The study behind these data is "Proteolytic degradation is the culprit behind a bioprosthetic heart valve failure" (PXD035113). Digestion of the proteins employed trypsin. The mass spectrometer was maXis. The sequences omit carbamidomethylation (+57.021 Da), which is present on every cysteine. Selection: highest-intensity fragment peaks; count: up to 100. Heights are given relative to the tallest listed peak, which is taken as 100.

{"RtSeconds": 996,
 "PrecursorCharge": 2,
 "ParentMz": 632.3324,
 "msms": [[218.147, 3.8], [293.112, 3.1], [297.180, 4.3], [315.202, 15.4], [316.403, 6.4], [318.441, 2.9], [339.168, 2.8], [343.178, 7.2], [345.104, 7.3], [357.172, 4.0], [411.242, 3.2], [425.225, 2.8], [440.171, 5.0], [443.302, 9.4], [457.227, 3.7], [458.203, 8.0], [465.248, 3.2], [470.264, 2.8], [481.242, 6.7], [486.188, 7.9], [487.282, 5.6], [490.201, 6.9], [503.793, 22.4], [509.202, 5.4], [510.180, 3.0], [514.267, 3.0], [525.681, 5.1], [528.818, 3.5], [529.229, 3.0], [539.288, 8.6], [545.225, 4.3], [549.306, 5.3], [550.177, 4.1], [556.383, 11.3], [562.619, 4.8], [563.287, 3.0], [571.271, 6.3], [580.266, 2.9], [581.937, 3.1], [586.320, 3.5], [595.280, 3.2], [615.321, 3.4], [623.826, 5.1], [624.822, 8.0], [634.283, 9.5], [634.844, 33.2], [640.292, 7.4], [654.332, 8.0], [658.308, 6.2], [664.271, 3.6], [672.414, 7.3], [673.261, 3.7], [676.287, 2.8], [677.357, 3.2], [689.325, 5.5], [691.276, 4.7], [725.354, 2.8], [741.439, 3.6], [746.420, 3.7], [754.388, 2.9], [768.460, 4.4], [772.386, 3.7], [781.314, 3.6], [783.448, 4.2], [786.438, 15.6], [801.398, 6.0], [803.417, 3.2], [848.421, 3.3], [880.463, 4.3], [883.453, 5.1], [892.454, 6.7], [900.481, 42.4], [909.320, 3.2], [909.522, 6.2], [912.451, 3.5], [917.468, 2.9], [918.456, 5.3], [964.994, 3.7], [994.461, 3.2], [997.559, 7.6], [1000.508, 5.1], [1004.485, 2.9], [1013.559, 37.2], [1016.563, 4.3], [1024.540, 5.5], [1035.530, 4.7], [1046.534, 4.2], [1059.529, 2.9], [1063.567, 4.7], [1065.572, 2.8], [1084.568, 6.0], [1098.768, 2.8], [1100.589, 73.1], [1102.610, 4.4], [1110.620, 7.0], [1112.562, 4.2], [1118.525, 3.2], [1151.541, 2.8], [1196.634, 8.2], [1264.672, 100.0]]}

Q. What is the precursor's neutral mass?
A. A neutral mass of 1262.650 Da follows from (m/z − 1.00728) × 2.

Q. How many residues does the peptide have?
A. 11 residues in total.

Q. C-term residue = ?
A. Lysine, i.e. K.

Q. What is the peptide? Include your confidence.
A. YSLNDDLKPAK (0.99)

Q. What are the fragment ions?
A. {"1100.59": "y10", "900.48": "y8", "1013.56": "y9", "786.44": "y7", "315.20": "y3", "556.38": "y5", "443.30": "y4", "345.10": "NDD internal", "883.45": "y8-NH3", "623.83": "p-NH3++", "1046.53": "b9", "218.15": "y2"}

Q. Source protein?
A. Complement C5 (C5, P01031), residues 146 to 156.

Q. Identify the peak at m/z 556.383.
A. What appears at m/z 556.383 is y5, namely the last 5 residues (LKPAK), charge 1+.

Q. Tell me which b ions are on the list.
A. b9.

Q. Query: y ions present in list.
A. y2, y3, y4, y5, y7, y8, y9 and y10.